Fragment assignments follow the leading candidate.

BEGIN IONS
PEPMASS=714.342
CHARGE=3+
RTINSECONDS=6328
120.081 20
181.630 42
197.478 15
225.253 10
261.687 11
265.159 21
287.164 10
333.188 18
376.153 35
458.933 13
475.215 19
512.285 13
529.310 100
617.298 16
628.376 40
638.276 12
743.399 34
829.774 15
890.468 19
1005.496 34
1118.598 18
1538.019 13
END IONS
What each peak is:
| m/z | ion |
|---|---|
| 333.188 | y3 +GTR |
| 529.310 | y5 +PV |
| 265.159 | y5(2+) |
| 628.376 | y6 +V |
| 743.399 | y7 +D |
| 890.468 | y8 +F |
| 1005.496 | y9 +D |
| 1118.598 | y10 +L |
| 617.298 | b6 |
| 512.285 | y5-NH3 |
| 376.153 | int. PYD |
| 475.215 | int. PYDV |
| 120.081 | Imm-F |
Putative peptide: AAPYDVYDQLDFDVPVGTR [90%]
PTMs: none | Calculated monoisotopic mass: 2140.0113 Da | Bonds covered: 8 of 18 | Neutral mass: 2140.004 Da | Order not fixed by the main ion series: A1-V6, Y7-Q9, P15-V16, G17-R19

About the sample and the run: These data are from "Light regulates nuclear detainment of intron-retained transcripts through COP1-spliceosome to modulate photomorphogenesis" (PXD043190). The specimen is from Arabidopsis thaliana. Sample details: genotype: DCS1 overexpression (YFP tag); treatment: immunoprecipitation bait DCS1 (YFP tag). Peptides were generated by digestion with trypsin. The spectra come from Orbitrap Fusion, and fragmentation was by HCD.